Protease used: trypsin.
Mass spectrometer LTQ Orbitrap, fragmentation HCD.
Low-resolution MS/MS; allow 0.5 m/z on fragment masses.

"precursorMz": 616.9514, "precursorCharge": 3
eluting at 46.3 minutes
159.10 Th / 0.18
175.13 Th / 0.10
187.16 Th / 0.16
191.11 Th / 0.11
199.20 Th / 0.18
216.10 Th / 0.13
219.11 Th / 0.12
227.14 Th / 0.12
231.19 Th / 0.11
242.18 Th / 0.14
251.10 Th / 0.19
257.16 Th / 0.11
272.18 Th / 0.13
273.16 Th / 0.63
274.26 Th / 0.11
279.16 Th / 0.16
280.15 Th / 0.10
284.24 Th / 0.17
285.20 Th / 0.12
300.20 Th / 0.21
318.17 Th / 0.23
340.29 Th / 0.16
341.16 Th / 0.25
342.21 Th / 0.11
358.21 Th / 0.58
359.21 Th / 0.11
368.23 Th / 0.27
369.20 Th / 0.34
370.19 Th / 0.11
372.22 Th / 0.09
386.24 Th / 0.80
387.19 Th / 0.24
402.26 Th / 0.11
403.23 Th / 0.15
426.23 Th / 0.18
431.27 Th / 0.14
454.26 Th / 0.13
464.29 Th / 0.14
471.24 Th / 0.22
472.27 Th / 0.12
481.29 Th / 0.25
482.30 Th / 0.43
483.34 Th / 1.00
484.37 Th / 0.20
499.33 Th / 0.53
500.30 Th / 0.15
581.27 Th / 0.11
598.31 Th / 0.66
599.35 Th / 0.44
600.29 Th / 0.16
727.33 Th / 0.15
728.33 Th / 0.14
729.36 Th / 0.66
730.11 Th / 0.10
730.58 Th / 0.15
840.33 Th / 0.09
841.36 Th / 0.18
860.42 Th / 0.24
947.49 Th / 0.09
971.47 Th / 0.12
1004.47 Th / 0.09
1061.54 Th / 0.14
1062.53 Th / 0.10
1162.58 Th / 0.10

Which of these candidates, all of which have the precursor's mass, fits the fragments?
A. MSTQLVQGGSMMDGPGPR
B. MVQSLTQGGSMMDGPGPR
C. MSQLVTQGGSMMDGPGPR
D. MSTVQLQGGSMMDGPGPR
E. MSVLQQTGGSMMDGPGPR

E fits best. Matches among the b and y ions: 12 for A, 13 for B, 12 for C, 12 for D and 16 for E.

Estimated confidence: very high
Fragment ions: y1 +R (175.13); y2 +P (272.18); y4 +PG (426.23); y5 +G (483.34); y5 2+ (242.18); y6 +D (598.31); y7 +M (729.36); y8 +M (860.42); y9 +S (947.49); y10 +G (1004.47); y11 +G (1061.54); y12 +T (1162.58); b2 +MS (219.11); b3 +V (318.17); b4 +L (431.27); y6-NH3 (581.27); b3-H2O (300.20); b10-H2O (971.47); a2 (191.11); a4 (403.23); y5 M+1 (484.37); y11 M+1 (1062.53)